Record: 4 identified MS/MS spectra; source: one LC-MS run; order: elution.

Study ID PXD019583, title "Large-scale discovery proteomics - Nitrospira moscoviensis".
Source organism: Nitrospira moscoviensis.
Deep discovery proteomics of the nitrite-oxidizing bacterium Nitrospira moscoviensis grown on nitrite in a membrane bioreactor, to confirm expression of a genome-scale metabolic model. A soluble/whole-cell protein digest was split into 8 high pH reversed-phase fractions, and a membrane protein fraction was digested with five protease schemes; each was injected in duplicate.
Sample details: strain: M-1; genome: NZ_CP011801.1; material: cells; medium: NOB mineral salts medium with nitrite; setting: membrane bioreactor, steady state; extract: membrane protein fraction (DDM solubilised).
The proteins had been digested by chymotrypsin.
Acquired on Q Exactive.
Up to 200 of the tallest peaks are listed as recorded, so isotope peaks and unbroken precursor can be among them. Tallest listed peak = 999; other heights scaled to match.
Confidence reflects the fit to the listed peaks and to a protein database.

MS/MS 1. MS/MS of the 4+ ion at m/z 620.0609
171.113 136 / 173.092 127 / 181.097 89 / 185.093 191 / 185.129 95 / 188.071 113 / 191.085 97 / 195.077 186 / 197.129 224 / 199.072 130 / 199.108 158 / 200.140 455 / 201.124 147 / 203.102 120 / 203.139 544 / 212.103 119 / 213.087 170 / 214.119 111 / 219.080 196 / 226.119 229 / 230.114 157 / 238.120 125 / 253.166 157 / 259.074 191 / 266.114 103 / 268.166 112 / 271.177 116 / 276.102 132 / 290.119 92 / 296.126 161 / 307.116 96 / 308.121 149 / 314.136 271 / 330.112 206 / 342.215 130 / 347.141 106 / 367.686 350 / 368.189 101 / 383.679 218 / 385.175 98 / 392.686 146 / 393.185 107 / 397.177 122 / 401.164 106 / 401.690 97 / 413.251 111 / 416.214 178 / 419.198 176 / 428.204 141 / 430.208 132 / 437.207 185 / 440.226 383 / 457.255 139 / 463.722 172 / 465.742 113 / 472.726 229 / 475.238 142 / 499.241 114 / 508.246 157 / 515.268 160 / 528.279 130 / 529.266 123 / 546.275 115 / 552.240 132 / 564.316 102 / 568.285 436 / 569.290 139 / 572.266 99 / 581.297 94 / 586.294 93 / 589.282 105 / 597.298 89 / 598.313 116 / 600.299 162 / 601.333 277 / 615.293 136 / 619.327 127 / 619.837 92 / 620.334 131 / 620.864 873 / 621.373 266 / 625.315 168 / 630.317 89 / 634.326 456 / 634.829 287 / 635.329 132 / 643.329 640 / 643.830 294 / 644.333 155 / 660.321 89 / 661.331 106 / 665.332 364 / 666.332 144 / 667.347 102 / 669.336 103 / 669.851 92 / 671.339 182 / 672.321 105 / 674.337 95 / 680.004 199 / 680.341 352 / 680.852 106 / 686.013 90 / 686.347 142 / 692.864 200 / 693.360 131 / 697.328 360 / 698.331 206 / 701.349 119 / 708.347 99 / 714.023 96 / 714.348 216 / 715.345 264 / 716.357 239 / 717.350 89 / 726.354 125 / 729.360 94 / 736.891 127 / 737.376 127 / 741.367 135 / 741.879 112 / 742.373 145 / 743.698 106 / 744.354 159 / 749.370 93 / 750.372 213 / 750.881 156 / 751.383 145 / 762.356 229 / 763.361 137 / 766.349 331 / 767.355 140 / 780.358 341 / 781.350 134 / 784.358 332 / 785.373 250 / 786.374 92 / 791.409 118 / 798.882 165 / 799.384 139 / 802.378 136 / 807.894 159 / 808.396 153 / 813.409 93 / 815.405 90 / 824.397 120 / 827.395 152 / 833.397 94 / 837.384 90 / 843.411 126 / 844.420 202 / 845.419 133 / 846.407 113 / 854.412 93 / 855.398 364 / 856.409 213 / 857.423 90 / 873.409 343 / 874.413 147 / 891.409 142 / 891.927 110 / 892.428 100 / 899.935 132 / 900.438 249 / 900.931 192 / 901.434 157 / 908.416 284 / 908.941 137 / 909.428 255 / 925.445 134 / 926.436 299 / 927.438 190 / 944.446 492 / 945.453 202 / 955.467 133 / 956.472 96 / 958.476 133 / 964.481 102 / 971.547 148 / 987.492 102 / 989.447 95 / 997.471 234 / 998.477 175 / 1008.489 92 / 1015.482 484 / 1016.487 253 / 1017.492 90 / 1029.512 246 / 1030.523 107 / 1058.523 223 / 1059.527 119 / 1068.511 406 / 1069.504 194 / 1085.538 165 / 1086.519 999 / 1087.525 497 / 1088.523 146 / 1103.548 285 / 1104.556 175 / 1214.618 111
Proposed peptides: {"ETARQESAAAAKAVDDANKQM(ox)AAL picked at isotope +1": "99%"}
Fragment assignments: 203.14 -> y_2, 791.41 -> y_7, 586.29 -> b_5, 715.35 -> b_6, 802.38 -> b_7, 401.69 -> b_7 2+, 873.41 -> b_8, 437.21 -> b_8 2+, 944.45 -> b_9, 472.73 -> b_9 2+, 1015.48 -> b_10, 508.25 -> b_10 2+, 1086.52 -> b_11, 1214.62 -> b_12, 643.33 -> b_13 2+, 692.86 -> b_14 2+, 750.37 -> b_15 2+, 807.89 -> b_16 2+, 843.41 -> b_17 2+, 900.44 -> b_18 2+, 964.48 -> b_19 2+, 686.01 -> b_20 3+, 185.13 -> y_2-H2O, 213.09 -> b_2-H2O, 440.23 -> b_4-H2O, 568.29 -> b_5-H2O, 697.33 -> b_6-H2O, 784.36 -> b_7-H2O, 392.69 -> b_7-H2O 2+, 855.40 -> b_8-H2O, 428.20 -> b_8-H2O 2+, 926.44 -> b_9-H2O, 463.72 -> b_9-H2O 2+, 997.47 -> b_10-H2O, 499.24 -> b_10-H2O 2+, 1068.51 -> b_11-H2O, 634.33 -> b_13-H2O 2+, 741.37 -> b_15-H2O 2+, 798.88 -> b_16-H2O 2+, 955.47 -> b_19-H2O 2+, 203.10 -> a_2, 845.42 -> a_8, 987.49 -> a_10, 1058.52 -> a_11, 171.11 -> int AV, 173.09 -> int TA, 191.09 -> int M(ox)A-CO, 200.14 -> int AK, 212.10 -> int SAA-H2O, 214.12 -> int AAA, 219.08 -> int M(ox)A, 230.11 -> int SAA, 271.18 -> int AAK, 276.10 -> int QM(ox), 290.12 -> int M(ox)AA, 342.22 -> int AAAK, 347.14 -> int QM(ox)A, 401.16 -> int AVDD, 457.26 -> int TARQ, 475.24 -> int KQM(ox)A, 393.19 -> b_7-H2O 2+ M+1, 569.29 -> b_5-H2O M+1, 634.83 -> b_13-H2O 2+ M+1, 635.33 -> b_13-H2O 2+ M+2, 643.83 -> b_13 2+ M+1, 644.33 -> b_13 2+ M+2, 686.35 -> b_20 3+ M+1, 693.36 -> b_14 2+ M+1, 698.33 -> b_6-H2O M+1, 799.38 -> b_16-H2O 2+ M+1, 808.40 -> b_16 2+ M+1, 856.41 -> b_8-H2O M+1, 874.41 -> b_8 M+1, 927.44 -> b_9-H2O M+1, 945.45 -> b_9 M+1, 998.48 -> b_10-H2O M+1, 1016.49 -> b_10 M+1, 1017.49 -> b_10 M+2, 1059.53 -> a_11 M+1, 1087.53 -> b_11 M+1, 1088.52 -> b_11 M+2

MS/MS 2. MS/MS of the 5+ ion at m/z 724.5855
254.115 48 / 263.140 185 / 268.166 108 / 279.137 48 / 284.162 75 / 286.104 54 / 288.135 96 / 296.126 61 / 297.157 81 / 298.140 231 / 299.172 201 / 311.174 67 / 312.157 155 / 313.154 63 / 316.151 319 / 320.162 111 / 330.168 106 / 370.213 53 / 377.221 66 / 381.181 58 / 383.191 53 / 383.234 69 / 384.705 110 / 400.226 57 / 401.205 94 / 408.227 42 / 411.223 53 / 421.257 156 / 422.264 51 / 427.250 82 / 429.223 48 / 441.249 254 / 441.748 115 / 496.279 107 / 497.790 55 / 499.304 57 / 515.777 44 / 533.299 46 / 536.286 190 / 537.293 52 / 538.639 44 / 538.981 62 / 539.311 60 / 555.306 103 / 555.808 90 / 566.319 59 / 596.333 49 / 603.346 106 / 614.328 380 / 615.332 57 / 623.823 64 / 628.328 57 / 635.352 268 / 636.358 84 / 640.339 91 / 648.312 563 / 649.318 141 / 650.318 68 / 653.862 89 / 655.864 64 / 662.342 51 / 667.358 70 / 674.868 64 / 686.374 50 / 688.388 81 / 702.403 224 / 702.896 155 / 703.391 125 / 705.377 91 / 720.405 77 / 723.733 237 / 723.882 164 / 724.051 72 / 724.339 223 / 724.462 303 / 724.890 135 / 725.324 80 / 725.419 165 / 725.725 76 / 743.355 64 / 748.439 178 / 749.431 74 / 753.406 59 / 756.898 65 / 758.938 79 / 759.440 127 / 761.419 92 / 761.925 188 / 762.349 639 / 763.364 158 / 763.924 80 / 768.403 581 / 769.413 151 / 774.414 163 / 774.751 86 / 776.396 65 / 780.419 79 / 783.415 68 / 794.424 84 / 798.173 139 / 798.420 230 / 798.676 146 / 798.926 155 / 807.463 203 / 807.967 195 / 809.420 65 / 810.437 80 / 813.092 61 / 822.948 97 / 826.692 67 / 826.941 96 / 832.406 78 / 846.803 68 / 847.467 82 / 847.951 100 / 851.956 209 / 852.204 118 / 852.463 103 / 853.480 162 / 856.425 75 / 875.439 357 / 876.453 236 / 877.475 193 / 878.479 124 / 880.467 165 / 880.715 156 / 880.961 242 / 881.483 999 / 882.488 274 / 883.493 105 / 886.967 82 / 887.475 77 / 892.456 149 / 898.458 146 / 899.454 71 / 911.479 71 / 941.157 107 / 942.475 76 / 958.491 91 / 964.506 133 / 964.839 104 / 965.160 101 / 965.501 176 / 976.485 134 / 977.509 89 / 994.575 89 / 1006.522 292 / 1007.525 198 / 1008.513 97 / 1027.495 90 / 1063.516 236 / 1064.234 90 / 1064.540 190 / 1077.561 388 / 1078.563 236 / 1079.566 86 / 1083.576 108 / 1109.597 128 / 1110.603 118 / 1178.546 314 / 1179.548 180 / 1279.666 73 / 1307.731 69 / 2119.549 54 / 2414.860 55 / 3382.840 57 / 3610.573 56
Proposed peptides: {"VDTLANIAKQQDEEARAKDSKTKAEELVDRVF picked at isotope +1": "90%"}
Fragment assignments: 421.26 -> y_3, 536.29 -> y_4, 635.35 -> y_5, 748.44 -> y_6, 877.48 -> y_7, 1006.52 -> y_8, 1077.56 -> y_9, 653.86 -> y_11 2+, 761.42 -> y_13 2+, 688.39 -> y_18 3+, 774.41 -> y_20 3+, 964.51 -> y_25 3+, 316.15 -> b_3, 298.14 -> b_3-H2O, 411.22 -> b_4-H2O, 780.42 -> b_8-H2O, 1279.67 -> b_12-H2O, 640.34 -> b_12-H2O 2+, 299.17 -> int LAN, 312.16 -> int DTL-H2O, 330.17 -> int DTL, 401.21 -> int DTLA, 422.26 -> y_3 M+1, 537.29 -> y_4 M+1, 636.36 -> y_5 M+1, 761.93 -> y_13 2+ M+1, 774.75 -> y_20 3+ M+1, 878.48 -> y_7 M+1, 964.84 -> y_25 3+ M+1, 1007.53 -> y_8 M+1, 1078.56 -> y_9 M+1, 1079.57 -> y_9 M+2

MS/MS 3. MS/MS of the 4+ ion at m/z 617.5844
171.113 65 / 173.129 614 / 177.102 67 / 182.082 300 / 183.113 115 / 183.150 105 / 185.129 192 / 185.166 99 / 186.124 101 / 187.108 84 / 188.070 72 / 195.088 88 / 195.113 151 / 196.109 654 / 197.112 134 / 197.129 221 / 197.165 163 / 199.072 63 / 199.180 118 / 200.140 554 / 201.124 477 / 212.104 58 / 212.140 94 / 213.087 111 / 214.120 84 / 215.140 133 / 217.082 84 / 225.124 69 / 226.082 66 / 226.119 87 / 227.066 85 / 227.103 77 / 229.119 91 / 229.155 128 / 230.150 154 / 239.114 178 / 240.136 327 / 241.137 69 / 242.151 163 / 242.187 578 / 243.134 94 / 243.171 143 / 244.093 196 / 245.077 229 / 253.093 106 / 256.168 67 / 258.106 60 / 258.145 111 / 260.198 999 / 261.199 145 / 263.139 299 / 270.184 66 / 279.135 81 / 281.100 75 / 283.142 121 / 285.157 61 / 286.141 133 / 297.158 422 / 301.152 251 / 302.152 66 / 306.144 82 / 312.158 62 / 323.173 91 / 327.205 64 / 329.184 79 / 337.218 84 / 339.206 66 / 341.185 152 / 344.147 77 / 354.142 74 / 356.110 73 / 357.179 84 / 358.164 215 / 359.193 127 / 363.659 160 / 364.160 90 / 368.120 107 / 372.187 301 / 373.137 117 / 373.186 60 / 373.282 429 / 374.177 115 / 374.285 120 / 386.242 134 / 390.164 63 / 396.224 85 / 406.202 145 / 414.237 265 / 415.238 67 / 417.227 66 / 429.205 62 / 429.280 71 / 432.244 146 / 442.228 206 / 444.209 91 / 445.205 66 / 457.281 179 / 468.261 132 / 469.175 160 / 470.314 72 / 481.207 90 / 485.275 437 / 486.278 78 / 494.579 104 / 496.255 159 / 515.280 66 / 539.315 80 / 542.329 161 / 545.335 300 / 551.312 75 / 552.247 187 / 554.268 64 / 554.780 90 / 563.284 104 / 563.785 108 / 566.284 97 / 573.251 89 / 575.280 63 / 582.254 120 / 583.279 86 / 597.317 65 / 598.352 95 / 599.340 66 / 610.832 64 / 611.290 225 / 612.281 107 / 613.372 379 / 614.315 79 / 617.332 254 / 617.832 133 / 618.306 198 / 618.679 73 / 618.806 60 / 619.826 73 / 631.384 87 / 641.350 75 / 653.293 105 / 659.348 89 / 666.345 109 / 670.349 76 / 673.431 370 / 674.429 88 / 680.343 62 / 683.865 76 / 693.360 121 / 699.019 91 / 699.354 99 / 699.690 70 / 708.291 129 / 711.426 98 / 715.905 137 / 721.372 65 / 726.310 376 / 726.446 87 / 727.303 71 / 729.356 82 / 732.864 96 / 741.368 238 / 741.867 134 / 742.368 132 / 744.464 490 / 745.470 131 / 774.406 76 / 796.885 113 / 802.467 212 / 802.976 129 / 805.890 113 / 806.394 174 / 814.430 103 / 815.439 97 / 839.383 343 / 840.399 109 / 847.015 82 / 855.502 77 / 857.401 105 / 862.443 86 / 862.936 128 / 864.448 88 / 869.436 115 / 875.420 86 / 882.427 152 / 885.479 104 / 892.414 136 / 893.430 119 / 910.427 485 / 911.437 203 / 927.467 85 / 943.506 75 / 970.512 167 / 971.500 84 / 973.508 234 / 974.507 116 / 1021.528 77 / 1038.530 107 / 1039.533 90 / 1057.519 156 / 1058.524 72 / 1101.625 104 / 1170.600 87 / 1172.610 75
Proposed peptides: {"(fo)-TKTHDDLAKSLQDEIAKGDIKL": "90%"}
Fragment assignments: 260.20 -> y_2, 373.28 -> y_3, 545.34 -> y_5, 673.43 -> y_6, 337.22 -> y_6 2+, 744.46 -> y_7, 429.28 -> y_8 2+, 1101.63 -> y_10, 551.31 -> y_10 2+, 258.15 -> b_2, 359.19 -> b_3, 496.26 -> b_4, 611.29 -> b_5, 306.14 -> b_5 2+, 726.31 -> b_6, 363.66 -> b_6 2+, 839.38 -> b_7, 910.43 -> b_8, 1038.53 -> b_9, 563.28 -> b_10 2+, 619.83 -> b_11 2+, 683.87 -> b_12 2+, 741.37 -> b_13 2+, 494.58 -> b_13 3+, 805.89 -> b_14 2+, 862.44 -> b_15 2+, 575.28 -> b_15 3+, 699.02 -> b_19 3+, 242.19 -> y_2-H2O, 243.17 -> y_2-NH3, 726.45 -> y_7-H2O, 240.14 -> b_2-H2O, 341.19 -> b_3-H2O, 708.29 -> b_6-H2O, 892.41 -> b_8-H2O, 554.27 -> b_10-H2O 2+, 554.78 -> b_10-NH3 2+, 610.83 -> b_11-H2O 2+, 732.86 -> b_13-NH3 2+, 796.89 -> b_14-H2O 2+, 230.15 -> a_2, 468.26 -> a_4, 286.14 -> int GDI, 301.15 -> int KGD, 329.18 -> int SLQ, 344.15 -> int DDL, 354.14 -> int THD, 357.18 -> int LQD, 358.16 -> int DEI, 368.12 -> int HDD, 372.19 -> int AKGD, 373.14 -> int QDE, 414.24 -> int KGDI, 444.21 -> int SLQD, 457.28 -> int KSLQ, 481.21 -> int HDDL, 241.14 -> b_2-H2O M+1, 261.20 -> y_2 M+1, 364.16 -> b_6 2+ M+1, 374.29 -> y_3 M+1, 415.24 -> int KGDI M+1, 563.79 -> b_10 2+ M+1, 674.43 -> y_6 M+1, 699.35 -> b_19 3+ M+1, 699.69 -> b_19 3+ M+2, 741.87 -> b_13 2+ M+1, 742.37 -> b_13 2+ M+2, 745.47 -> y_7 M+1, 806.39 -> b_14 2+ M+1, 911.44 -> b_8 M+1, 1039.53 -> b_9 M+1

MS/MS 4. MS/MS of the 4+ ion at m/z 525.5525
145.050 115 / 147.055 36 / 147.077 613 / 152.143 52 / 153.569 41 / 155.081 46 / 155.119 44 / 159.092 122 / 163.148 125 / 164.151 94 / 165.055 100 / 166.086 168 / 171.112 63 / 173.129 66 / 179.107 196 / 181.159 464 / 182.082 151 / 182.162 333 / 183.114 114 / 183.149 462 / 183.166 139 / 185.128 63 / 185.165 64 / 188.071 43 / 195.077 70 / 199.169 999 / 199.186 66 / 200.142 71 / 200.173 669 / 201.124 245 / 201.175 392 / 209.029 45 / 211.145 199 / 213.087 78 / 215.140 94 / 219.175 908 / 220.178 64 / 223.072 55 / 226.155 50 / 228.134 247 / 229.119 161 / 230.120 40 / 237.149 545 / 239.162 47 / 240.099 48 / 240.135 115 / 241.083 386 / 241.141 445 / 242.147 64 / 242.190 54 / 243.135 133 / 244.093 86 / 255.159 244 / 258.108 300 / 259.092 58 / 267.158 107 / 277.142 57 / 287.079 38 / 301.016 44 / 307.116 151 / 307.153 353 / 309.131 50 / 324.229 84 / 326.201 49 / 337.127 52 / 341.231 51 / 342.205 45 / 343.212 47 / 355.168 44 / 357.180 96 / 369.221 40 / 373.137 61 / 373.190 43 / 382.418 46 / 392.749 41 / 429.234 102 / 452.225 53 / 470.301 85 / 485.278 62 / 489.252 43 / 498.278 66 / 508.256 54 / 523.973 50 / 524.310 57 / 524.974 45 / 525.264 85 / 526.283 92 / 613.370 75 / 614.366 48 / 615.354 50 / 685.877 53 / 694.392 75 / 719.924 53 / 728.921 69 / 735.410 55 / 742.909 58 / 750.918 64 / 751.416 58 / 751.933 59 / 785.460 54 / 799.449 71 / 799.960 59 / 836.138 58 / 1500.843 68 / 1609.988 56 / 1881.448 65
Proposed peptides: {"INEKKISSMKDLLPILEQ": "90%"}
Fragment assignments: 147.08 -> y_1, 228.13 -> b_2, 357.18 -> b_3, 485.28 -> b_4, 613.37 -> b_5, 694.39 -> b_12 2+, 1500.84 -> b_13, 750.92 -> b_13 2+, 799.45 -> b_14 2+, 258.11 -> y_2-H2O, 259.09 -> y_2-NH3, 735.41 -> y_13-NH3 2+, 685.88 -> b_12-NH3 2+, 200.14 -> a_2, 751.42 -> b_13 2+ M+1